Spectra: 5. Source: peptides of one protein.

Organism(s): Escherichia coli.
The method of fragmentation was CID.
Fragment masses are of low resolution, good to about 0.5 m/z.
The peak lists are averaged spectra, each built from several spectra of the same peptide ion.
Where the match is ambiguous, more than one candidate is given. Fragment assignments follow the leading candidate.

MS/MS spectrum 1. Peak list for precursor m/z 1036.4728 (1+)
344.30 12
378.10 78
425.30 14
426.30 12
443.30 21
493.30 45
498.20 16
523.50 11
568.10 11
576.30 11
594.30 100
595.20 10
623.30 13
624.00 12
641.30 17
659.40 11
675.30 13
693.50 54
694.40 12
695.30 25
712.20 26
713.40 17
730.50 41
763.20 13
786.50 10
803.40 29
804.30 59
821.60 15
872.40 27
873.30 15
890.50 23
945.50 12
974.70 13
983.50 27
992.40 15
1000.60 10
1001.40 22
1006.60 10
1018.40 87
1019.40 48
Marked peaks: 378.10 y3+, 493.30 y4+, 594.30 y5+, 693.50 y6+, 821.60 y7+, 344.30 b3+, 443.30 b4+, 659.40 b6+, 730.50 b7+, 890.50 b8+, 576.30 y5-H2O+, 803.40 y7-H2O+, 425.30 b4-H2O+, 641.30 b6-H2O+, 872.40 b8-H2O+, 1018.40 prec-H2O+, 595.20 y5+ 13C, 694.40 y6+ 13C, 873.30 b8-H2O+ 13C
Proposed sequence: SQQVTDAC[Carbamidomethyl]K
P(correct): 0.99
Close rivals: nothing close

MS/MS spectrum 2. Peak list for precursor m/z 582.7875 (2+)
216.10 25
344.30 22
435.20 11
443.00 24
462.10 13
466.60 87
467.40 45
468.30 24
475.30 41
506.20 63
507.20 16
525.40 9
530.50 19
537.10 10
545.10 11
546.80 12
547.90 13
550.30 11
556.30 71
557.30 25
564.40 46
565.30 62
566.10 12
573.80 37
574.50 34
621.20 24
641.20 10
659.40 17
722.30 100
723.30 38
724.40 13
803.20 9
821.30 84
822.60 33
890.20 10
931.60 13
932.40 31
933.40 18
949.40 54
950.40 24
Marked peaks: 435.20 y3+, 506.20 y4+, 621.20 y5+, 722.30 y6+, 821.30 y7+, 949.40 y8+, 475.30 y8++, 216.10 b2+, 344.30 b3+, 443.00 b4+, 659.40 b6+, 890.20 b8+, 641.20 b6-H2O+, 573.80 prec-H2O++, 507.20 y4+ 13C, 723.30 y6+ 13C, 950.40 y8+ 13C
Proposed sequence: SQQVTDAC[Carbamidomethyl]KK
P(correct): 0.99
Close rivals: nothing close

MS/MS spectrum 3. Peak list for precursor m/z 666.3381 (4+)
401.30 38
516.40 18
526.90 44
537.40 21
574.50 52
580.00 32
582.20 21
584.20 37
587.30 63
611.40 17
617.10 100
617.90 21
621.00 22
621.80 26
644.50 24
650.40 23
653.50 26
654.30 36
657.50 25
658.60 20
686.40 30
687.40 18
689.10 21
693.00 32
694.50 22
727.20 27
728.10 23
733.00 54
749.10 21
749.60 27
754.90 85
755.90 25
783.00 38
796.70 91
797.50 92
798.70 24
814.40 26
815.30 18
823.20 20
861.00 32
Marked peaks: 401.30 y3+, 516.40 y4+, 587.30 y5+, 686.40 y6+, 814.40 y7+, 823.20 y14++, 733.00 y19+++, 582.20 b5+, 644.50 b11++, 693.00 b12++, 796.70 b14++, 861.00 b15++, 574.50 b15+++, 617.10 b16+++, 754.90 b20+++, 815.30 y7+ 13C
Proposed sequence: Q[Gln->pyro-Glu]AFHDASFMLRPAHQQQVADILR
P(correct): 0.99
Close rivals: nothing close

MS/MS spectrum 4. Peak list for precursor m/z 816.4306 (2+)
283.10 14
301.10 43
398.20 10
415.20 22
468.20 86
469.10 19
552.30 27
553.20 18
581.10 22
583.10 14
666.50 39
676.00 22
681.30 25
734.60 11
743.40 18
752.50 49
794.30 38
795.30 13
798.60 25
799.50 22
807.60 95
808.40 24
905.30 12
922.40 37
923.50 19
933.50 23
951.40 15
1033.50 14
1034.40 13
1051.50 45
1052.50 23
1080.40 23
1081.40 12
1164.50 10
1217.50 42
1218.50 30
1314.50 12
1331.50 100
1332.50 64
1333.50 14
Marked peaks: 301.10 y3+, 415.20 y4+, 552.30 y5+, 681.30 y6+, 794.30 y7+, 922.40 y8+, 1051.50 y9+, 1164.50 y10+, 583.10 y10++, 676.00 y11++, 468.20 b4+, 581.10 b5+, 951.40 b8+, 1080.40 b9+, 1217.50 b10+, 1331.50 b11+, 666.50 b11++, 743.40 b13++, 283.10 y3-H2O+, 905.30 y8-NH3+, 1033.50 y9-H2O+, 933.50 b8-H2O+, 1314.50 b11-NH3+, 398.20 y4-NH3+ or y7++, 807.60 prec-H2O++, 469.10 b4+ 13C, 795.30 y7+ 13C, 923.50 y8+ 13C, 1052.50 y9+ 13C, 1081.40 b9+ 13C, 1218.50 b10+ 13C, 1332.50 b11+ 13C
Proposed sequence: Q[Gln->pyro-Glu]GIWIEKLEHNPGK
P(correct): 0.99
Close rivals: nothing close

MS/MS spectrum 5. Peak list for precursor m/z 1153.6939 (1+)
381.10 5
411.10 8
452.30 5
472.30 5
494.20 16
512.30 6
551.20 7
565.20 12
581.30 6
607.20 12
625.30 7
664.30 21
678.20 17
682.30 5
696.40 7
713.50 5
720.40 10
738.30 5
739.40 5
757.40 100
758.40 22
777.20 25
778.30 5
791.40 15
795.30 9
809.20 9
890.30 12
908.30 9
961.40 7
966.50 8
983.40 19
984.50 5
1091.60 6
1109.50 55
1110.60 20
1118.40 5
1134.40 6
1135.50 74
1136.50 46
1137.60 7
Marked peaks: 757.40 y7+, 983.40 y9+, 795.30 b8+, 908.30 b9+, 664.30 b7-H2O+, 777.20 b8-H2O+, 890.30 b9-H2O+, 961.40 b10-H2O+, 1135.50 prec-H2O+, 758.40 y7+ 13C, 778.30 b8-H2O+ 13C, 984.50 y9+ 13C
Proposed sequence: VAPEALTLLAR
P(correct): 0.99
Close rivals: nothing close

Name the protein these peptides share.
Fumarate hydratase class I, aerobic (fumA, P0AC33).

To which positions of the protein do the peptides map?
VAPEALTLLAR (42-52), QAFHDASFMLRPAHQQQVADILR (53-75), QGIWIEKLEHNPGK (331-344), SQQVTDACK (467-475), SQQVTDACKK (467-476).

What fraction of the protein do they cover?
11% of the sequence (58 out of 548 residues).